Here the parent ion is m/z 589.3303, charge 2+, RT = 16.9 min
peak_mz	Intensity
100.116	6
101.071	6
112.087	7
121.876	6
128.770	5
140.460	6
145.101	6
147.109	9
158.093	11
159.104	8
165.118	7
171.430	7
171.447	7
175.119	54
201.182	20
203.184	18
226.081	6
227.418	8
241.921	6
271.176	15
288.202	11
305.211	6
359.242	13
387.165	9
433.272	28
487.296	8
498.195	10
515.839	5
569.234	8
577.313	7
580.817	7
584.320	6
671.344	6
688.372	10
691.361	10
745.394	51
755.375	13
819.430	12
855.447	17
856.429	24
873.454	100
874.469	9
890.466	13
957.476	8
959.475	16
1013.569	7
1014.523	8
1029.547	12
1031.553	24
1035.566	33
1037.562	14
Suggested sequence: (itraq8)-QGSNQAIR [high, 99%]
Modifications: an iTRAQ 8-plex tag on the N-terminus; Formula: C41[13C]7H84N17[15N]O16; Monoisotopic mass: 1176.6518 Da; Error: -4.9 ppm; Explained intensity: 54%; Cleavages seen: 7 of 7; Order not fixed by the main ion series: none
Matched peaks:
873.454	b6-NH3
175.119	y1
745.394	y7
433.272	b1
271.176	y2-NH3
359.242	y3
890.466	b6
819.430	b5
288.202	y2
158.093	y1-NH3
691.361	b4
688.372	y6
387.165	int. GSNQ
487.296	y4
580.817	precursor-NH3(2+)
577.313	b3
112.087	imm(R-NH3)
305.211	intact tag
101.071	imm(Q)
584.320	y5-NH3
671.344	y6-NH3

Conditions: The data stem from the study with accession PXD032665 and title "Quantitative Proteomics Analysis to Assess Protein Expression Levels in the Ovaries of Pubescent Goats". Sampled organism(s): Capra hircus. The digestion used trypsin. The experiment used Q Exactive HF as its mass spectrometer.